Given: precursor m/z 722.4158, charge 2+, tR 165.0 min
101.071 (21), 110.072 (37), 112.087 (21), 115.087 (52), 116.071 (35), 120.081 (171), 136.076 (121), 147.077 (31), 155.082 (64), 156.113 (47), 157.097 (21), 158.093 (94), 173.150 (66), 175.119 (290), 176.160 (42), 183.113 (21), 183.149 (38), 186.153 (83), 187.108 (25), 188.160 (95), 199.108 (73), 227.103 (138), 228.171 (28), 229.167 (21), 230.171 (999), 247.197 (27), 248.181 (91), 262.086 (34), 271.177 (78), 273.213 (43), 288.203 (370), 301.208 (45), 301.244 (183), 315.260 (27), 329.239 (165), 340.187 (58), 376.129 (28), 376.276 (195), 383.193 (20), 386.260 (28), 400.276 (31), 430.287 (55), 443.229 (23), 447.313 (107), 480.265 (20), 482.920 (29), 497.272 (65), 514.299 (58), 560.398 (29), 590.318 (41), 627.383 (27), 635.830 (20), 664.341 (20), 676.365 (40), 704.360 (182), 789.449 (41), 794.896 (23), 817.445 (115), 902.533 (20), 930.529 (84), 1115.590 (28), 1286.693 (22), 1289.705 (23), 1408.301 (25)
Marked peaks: 112.087 is Imm-R-NH3; 158.093 is y(1)-NH3+; 175.119 is y(1)+; 230.171 is tag ion; 271.177 is y(2)-NH3+; 288.203 is y(2)+; 301.244 is a(1)+; 329.239 is b(1)+; 340.187 is LPE internal; 376.129 is TC(+57.02)N internal; 430.287 is b(2)+; 497.272 is y(4)-NH3+; 514.299 is y(4)+; 590.318 is b(3)+; 627.383 is y(5)+; 676.365 is a(4)+; 704.360 is b(4)+; 789.449 is a(5)+; 817.445 is b(5)+; 902.533 is a(6)+; 930.529 is b(6)+; 1115.590 is y(9)+
Match: (+229.16)-VTC(+57.02)NLLPELR - 0.99
Elemental formula: C60[13C]4H111N16[15N]O18S; Measured neutral mass: 1442.817 Da; Residues whose order the peaks leave open: P7-E8

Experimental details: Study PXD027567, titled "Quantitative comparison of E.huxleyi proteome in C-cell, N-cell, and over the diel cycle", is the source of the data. Species of origin: Emiliania huxleyi. Digest: trypsin. Fragment spectra were generated by HCD and measured on Q Exactive HF.